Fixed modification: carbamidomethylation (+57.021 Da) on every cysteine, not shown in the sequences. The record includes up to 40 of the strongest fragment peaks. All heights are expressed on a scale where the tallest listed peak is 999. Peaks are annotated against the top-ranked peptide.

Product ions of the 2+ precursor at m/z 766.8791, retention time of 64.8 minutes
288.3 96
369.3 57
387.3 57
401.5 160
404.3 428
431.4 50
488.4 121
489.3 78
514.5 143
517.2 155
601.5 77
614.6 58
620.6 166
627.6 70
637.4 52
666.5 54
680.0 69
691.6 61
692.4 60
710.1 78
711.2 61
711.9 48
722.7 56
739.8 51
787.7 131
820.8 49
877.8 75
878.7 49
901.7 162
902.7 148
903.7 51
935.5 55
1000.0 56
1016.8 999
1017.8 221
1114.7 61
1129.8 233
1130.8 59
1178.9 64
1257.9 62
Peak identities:
| m/z | ion |
|---|---|
| 288.3 | y2 +LR |
| 401.5 | y3 +L |
| 514.5 | y4 +L |
| 627.6 | y5 +L |
| 787.7 | y6 +C |
| 902.7 | y7 +N[+0.9840] |
| 1016.8 | y8 +N |
| 1129.8 | y9 +I |
| 1257.9 | y10 +Q |
| 404.3 | b3 +CDQ |
| 517.2 | b4 +I |
| 387.3 | b3-17 |
| 1114.7 | b9-18 |
| 903.7 | y7 iso1 |
| 1017.8 | y8 iso1 |
| 1130.8 | y9 iso1 |
Assignment: CDQINN[+0.9840]CLLLLR
Certainty: 0.50
Other candidates: CDQIN[+0.9840]NCLLLLR 0.45
Protein: Protein timeless (tim, P49021)
Organism: Drosophila melanogaster
Measured neutral mass: 1531.744 Da

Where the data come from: Origin (species): Drosophila melanogaster. The sample: strain: S2; material: cells, immunoprecipitated gel band. Proteolytic enzyme: trypsin. Instrument: LTQ Orbitrap Elite, CID. Low-resolution MS/MS; allow 0.5 m/z on fragment masses.